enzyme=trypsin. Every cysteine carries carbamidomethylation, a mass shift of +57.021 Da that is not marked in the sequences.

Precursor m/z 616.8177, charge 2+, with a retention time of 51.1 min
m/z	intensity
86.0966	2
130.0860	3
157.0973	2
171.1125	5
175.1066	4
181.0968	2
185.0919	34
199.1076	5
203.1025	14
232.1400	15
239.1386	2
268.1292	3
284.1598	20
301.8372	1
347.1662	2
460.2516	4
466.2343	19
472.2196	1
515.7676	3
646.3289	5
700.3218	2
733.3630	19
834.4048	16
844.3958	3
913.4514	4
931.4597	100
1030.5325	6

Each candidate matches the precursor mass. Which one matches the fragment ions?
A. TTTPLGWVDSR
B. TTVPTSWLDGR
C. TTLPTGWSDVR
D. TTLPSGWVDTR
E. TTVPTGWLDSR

B, peptide TTVPTSWLDGR.

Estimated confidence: high, 99%
Fragment assignments: L/I immonium = 86.0966, PT-CO internal = 171.1125, a2 = 175.1066, PT-H2O internal = 181.0968, b2-H2O = 185.0919, PT internal = 199.1076, b2 = 203.1025, y2 = 232.1400, b3-H2O = 284.1598, y3 = 347.1662, y4 = 460.2516, y8^2 = 466.2343, PTSW internal = 472.2196, y9^2 = 515.7676, y5 = 646.3289, y6 = 733.3630, y7 = 834.4048, y8-H2O = 913.4514, y8 = 931.4597, y9 = 1030.5325